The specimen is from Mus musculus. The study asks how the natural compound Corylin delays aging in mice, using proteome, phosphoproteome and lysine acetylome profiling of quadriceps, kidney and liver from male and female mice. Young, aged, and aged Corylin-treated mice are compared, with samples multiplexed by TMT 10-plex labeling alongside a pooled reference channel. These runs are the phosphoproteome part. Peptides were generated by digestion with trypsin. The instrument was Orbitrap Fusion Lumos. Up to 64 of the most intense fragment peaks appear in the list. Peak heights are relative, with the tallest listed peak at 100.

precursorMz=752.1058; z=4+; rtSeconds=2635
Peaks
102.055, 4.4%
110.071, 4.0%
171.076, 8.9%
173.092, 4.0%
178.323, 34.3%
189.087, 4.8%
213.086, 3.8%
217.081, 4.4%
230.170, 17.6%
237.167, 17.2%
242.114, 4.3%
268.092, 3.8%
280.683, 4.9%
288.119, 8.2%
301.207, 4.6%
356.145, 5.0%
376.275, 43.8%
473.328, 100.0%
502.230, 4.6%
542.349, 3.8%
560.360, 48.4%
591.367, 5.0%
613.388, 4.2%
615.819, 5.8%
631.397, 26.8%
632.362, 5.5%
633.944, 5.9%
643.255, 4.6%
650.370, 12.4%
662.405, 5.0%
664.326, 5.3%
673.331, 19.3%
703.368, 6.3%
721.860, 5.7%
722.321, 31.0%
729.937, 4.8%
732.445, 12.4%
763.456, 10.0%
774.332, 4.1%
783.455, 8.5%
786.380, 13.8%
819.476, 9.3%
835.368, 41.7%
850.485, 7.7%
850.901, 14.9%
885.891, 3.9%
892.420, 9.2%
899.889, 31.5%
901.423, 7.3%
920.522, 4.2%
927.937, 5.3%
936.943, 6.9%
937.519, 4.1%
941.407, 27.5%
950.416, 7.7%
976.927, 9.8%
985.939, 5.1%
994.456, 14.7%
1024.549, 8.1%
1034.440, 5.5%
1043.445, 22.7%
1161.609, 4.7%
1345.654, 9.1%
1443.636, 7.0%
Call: (+229.16)-AFTTISSSHS(+79.97)DPEETADTSTASPK(+229.16) [0.95]
PTMs: a TMT 6/10/11-plex tag on the N-terminus, phosphorylation on S10 and a TMT 6/10/11-plex tag on K24
Formula: C118[13C]8H200N29[15N]2O51P
Theoretical neutral mass: 3004.3956 Da
Matched intensity: 86%
Cleavages seen: 19 of 23
Organism: Mus musculus
Stretches of unproven order: F2-T4, S10-D11, P12-E13
Identified fragments:
Imm-E 102.055
Imm-H 110.071
internal TS-H2O 171.076
internal TA 173.092
internal TS 189.087
internal DP 213.086
internal DT 217.081
tag ion 230.170
y2++ 237.167
y3++ 280.683
internal TAD 288.119
b1 301.207
internal PEE 356.145
y1 376.275
y2 473.328
y3-H2O 542.349
y3 560.360
y4-H2O 613.388
b10-H3PO4++ 615.819
y4 631.397
b4-H2O 632.362
internal PEETAD 643.255
b4 650.370
b11-H3PO4++ 673.331
b12-H3PO4++ 721.860
b11++ 722.321
y5 732.445
b5 763.456
b13-H3PO4++ 786.380
y6 819.476
b13++ 835.368
b6 850.485
b14-H3PO4++ 850.901
b14++ 899.889
b15-H3PO4++ 901.423
y7 920.522
b16-H3PO4++ 936.943
b7 937.519
b15-H2O++ 941.407
b15++ 950.416
b16-H2O++ 976.927
b16++ 985.939
b17-H3PO4++ 994.456
b8 1024.549
b17-H2O++ 1034.440
b17++ 1043.445
b9 1161.609
b11-H3PO4 1345.654
b11 1443.636